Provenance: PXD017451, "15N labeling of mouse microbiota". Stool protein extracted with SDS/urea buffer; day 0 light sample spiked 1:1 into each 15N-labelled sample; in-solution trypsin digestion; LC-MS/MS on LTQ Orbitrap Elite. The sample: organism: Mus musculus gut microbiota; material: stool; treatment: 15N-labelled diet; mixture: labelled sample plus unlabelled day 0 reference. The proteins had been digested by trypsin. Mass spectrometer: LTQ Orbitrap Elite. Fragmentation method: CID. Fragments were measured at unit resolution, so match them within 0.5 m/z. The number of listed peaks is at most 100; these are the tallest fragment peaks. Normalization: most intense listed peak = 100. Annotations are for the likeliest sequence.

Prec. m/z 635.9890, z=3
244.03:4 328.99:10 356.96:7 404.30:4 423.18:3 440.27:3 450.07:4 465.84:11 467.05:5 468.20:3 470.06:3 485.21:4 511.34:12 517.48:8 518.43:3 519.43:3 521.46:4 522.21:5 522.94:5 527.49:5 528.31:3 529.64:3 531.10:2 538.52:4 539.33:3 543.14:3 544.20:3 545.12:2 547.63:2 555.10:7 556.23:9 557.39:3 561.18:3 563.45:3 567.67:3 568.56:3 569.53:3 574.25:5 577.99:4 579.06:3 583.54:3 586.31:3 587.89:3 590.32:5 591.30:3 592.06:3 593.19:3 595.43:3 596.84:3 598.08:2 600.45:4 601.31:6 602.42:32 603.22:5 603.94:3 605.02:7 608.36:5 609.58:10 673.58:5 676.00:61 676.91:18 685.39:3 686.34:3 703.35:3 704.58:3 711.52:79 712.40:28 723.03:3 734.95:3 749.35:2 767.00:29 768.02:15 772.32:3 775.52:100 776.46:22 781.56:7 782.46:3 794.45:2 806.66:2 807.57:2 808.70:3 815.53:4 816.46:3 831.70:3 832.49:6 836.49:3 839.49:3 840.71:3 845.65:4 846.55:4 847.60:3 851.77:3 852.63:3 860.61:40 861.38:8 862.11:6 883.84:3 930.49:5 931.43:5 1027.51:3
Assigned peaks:
404.30: y3
590.32: y5
930.49: y9
465.84: y9 2+
602.42: y11 2+
676.00: y12 2+
711.52: y13 2+
775.52: y14 2+
517.48: y14 3+
860.61: y16 2+
244.03: b3
485.21: b5
556.23: b6
703.35: b7
609.58: b12 2+
511.34: y14-H2O 3+
557.39: b6 isotope
591.30: y5 isotope
Top candidate: GEGLQAFC(cam)IPGSVADTRK, probability 99%
PTMs: carbamidomethylation on C8 | Elemental formula: C81H132N24O27S | Intensity explained: 50% | Observed mass: 1904.945 Da | Specificity: one end was not made by the enzyme